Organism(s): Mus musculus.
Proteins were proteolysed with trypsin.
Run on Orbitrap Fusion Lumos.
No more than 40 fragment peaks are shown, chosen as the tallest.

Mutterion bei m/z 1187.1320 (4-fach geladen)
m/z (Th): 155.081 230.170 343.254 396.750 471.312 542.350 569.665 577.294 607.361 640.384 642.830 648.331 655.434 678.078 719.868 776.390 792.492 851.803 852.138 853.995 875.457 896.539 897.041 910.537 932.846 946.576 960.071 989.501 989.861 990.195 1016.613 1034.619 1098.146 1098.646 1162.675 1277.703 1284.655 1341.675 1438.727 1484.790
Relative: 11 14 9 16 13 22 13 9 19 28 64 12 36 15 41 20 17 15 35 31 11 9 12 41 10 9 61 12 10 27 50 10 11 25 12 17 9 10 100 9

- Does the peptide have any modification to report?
  Yes, specifically a TMT 6/10/11-plex tag on the N-terminus and a TMT 6/10/11-plex tag on K10.

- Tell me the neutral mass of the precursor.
  Evaluating 4 × (m/z − 1.00728) gives 4744.499 Da.

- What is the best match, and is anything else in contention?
  [TMT6plex]-LQAIHLEGEK[TMT6plex]EIVIYQDDLEGDVQIPGPPTNVQASEVSR
Certainty: firm, 99%
Other candidates: none in contention

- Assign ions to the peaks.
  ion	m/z
internal-PG	155.08
tag ion	230.17
b1	343.25
b5^2	396.75
b2	471.31
b3	542.35
b11^3	569.67
y5	577.29
b12^3	607.36
b13^3	640.38
y12^2	642.83
y6	648.33
b4	655.43
b14^3	678.08
y14^2	719.87
y7	776.39
b5	792.49
b18^3	851.80
b18^3 M+1	852.14
b11^2	854.00
y8	875.46
b12^2	910.54
b13^2	960.07
y9	989.50
b22^3	989.86
b22^3 M+1	990.20
b14^2	1016.61
b7	1034.62
b15^2	1098.15
b15^2 M+1	1098.65
y12	1284.66
y13	1341.68
y14	1438.73

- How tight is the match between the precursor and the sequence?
  The m/z should be 1187.1314 in theory, so the error is +0.5 ppm.

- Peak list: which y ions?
  y5, y6, y7, y8, y9, y12, y13 and y14.